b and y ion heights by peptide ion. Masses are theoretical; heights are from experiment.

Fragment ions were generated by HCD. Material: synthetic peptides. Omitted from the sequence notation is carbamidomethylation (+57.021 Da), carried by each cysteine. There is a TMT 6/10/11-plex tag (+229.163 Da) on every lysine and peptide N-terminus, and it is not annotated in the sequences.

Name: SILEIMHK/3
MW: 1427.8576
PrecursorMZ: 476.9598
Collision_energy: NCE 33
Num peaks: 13
257.171 81 y2^2
317.202 7 b1
322.691 27 y3^2
376.276 76 y1
379.233 7 y4^2
430.286 23 b2
513.335 84 y2
527.302 2 b7^2
543.370 29 b3
644.375 26 y3
672.413 100 b4
785.497 36 b5
916.538 9 b6

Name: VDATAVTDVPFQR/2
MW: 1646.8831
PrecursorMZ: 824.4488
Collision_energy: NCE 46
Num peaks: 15
175.119 74 y1
303.178 14 y2
329.239 36 b1
444.266 100 b2
450.246 4 y3
515.303 27 b3
547.299 31 y4
616.350 33 b4
646.367 55 y5
687.387 37 b5
761.394 2 y6
786.456 9 b6
887.504 2 b7
1002.531 13 b8
1204.632 2 y11

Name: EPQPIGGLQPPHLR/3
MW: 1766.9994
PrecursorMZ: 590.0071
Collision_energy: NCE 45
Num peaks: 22
175.119 27 y1
213.135 2 y3^2
261.661 3 y4^2
288.203 7 y2
310.187 2 y5^2
359.213 60 b1
425.262 6 y3
456.266 20 b2
522.315 19 y4
584.324 100 b3
619.367 39 y5
681.377 2 b4
747.426 5 y6
794.461 4 b5
851.482 4 b6
860.510 1 y7
908.504 9 b7
917.532 3 y8
974.553 23 y9
1021.588 2 b8
1087.637 3 y10
1184.690 2 y11

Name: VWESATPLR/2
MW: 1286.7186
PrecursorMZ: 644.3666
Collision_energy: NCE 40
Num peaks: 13
175.119 38 y1
288.203 1 y2
329.239 31 b1
385.256 9 y3
486.303 3 y4
515.318 8 b2
557.341 3 y5
644.361 100 b3
731.393 16 b4
773.415 9 y7
802.430 16 b5
903.477 15 b6
959.495 19 y8

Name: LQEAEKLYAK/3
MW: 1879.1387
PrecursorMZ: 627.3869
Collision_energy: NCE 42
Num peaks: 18
343.254 100 b1
376.276 95 y1
447.313 80 y2
471.313 51 b2
540.863 27 y5^2
579.350 43 b6^2
600.355 56 b3
605.384 9 y6^2
610.376 81 y3
635.892 18 b7^2
640.903 21 y7^2
671.393 32 b4
705.424 13 y8^2
717.424 11 b8^2
723.460 41 y4
752.942 10 b9^2
769.453 20 y9^2
800.435 37 b5

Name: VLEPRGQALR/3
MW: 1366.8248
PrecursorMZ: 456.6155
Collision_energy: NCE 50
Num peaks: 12
175.119 75 y1
288.203 7 y2
329.239 100 b1
350.714 1 y6^2
359.240 7 y3
399.241 8 y7^2
412.763 3 b5^2
442.323 43 b2
487.299 4 y4
505.303 2 b7^2
544.320 26 y5
571.365 23 b3

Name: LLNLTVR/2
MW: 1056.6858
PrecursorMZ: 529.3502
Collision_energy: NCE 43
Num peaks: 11
175.119 100 y1
274.187 11 y2
343.254 42 b1
375.235 12 y3
456.338 26 b2
488.319 5 y4
570.381 63 b3
602.362 7 y5
683.465 23 b4
715.446 14 y6
784.513 14 b5

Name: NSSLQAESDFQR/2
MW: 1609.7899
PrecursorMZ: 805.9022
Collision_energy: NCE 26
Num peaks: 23
175.119 23 y1
303.178 4 y2
344.213 18 b1
431.245 14 b2
450.246 100 y3
518.277 13 b3
547.267 2 y9^2
565.273 2 y4
631.361 18 b4
652.305 30 y5
759.420 26 b5
781.348 8 y6
830.457 16 b6
852.385 12 y7
959.500 33 b7
980.443 11 y8
1046.532 5 b8
1093.527 7 y9
1161.558 75 b9
1180.559 10 y10
1267.591 16 y11
1308.627 7 b10
1436.686 12 b11

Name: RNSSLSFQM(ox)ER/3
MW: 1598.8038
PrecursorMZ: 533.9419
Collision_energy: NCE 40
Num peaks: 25
175.119 100 y1
193.639 13 b1^2
250.661 15 b2^2
294.177 13 b3^2
304.162 18 y2
337.693 33 b4^2
363.666 2 y5^2
386.271 4 b1
394.235 19 b5^2
437.751 59 b6^2
451.197 7 y3
511.285 49 b7^2
575.314 89 b8^2
579.255 13 y4
587.346 3 b3
648.832 4 b9^2
674.378 10 b4
713.353 5 b10^2
726.324 10 y5
787.462 8 b5
813.356 18 y6
874.494 16 b6
926.440 3 y7
1021.563 13 b7
1149.621 4 b8

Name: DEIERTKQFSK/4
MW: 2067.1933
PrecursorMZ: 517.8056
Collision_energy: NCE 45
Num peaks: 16
345.197 50 b1
376.276 35 y1
436.737 15 b5^2
451.619 11 y7^3
463.308 65 y2
474.240 100 b2
532.328 9 y9^3
548.350 14 y5^2
575.342 19 y10^3
587.324 49 b3
598.874 31 y6^2
610.376 42 y3
716.366 24 b4
738.435 18 y4
741.446 4 y8^2
973.515 5 b6